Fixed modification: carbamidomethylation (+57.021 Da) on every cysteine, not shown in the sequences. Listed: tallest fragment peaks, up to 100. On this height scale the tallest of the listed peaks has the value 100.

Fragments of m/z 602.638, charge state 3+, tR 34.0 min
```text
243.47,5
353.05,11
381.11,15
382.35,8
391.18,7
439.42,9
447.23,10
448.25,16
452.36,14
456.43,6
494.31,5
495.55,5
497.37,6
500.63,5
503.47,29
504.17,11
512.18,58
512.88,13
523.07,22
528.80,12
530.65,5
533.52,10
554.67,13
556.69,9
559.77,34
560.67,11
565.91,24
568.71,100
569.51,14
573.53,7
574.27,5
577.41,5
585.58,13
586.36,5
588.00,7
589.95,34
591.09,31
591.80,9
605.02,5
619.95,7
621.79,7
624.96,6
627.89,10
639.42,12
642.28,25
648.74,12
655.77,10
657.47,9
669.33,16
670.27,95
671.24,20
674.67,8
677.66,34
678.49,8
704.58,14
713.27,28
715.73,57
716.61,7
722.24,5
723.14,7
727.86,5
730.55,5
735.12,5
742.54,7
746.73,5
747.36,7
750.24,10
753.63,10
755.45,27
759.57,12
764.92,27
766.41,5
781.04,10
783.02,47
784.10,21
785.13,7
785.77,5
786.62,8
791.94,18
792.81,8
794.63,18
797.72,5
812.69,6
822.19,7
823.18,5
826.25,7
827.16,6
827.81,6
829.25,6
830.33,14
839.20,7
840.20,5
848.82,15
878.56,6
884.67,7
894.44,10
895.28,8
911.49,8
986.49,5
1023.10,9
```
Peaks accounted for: b10^2 (568.71); y6 (670.27); b9^2 (512.18); b10-18^2 or y15^3 (559.77); y12^2 or b12^2 (677.66); b13^2 or y13^2 (713.27); b11^2 (642.28); y5 (523.07); y6 iso1 (671.24); b8^2 (448.25); y3 or b3 (381.11); b15^2 or y15-18^2 (830.33); a3 (353.05); y8 (911.49)
Putative IDs: {"KDHAPTMNQLFAAYAK": 0.99}
Calculated monoisotopic mass: 1804.8930 Da | Observed mass: 1804.892 Da

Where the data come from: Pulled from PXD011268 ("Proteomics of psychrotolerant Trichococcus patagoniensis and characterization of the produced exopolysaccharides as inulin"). Taxonomy: Trichococcus patagoniensis. The study examines cold adaptation in the psychrotolerant bacterium Trichococcus patagoniensis, which grows best at 30 °C but can grow below 0 °C and produces exopolysaccharide in the cold. Proteomes of cells grown at 0 °C and 30 °C were compared in quadruplicate cultures. Each sample was split into 4 gel slices, and the exopolysaccharide was characterised. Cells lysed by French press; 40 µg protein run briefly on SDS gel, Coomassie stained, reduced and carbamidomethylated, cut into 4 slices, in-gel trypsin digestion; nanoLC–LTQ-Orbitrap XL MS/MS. Sample conditions: strain: DSM 18806T; material: cells; treatment: growth at 0 °C; extract: French press lysate, in-gel tryptic digest; fraction: gel slice b. The proteins were cleaved with trypsin. The technique used to fragment the peptides was CID. The fragment scans are low resolution (about ±0.5 m/z).